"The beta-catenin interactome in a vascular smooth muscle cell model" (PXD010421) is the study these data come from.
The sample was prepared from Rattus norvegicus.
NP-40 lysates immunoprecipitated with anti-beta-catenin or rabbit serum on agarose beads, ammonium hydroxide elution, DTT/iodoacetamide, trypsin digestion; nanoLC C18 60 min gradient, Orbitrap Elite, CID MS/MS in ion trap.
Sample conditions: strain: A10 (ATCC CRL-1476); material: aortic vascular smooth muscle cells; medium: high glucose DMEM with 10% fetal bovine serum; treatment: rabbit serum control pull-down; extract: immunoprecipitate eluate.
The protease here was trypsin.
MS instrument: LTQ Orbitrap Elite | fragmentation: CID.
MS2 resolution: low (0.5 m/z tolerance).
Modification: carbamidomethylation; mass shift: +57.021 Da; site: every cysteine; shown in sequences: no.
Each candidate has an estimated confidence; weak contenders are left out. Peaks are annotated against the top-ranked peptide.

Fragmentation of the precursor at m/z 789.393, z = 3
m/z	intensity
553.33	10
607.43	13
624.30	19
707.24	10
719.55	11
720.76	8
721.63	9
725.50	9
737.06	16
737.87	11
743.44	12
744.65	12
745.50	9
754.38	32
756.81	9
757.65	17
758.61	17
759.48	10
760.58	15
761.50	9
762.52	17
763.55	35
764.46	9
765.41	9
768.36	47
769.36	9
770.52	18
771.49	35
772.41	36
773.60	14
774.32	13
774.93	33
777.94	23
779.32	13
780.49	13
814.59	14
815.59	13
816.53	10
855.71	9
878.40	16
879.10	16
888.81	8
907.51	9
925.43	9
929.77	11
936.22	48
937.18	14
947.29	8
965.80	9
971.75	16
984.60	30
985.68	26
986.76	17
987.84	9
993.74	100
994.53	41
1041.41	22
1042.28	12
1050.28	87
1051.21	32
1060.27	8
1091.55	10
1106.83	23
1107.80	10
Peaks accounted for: no ion series assigned
Putative peptide: unknown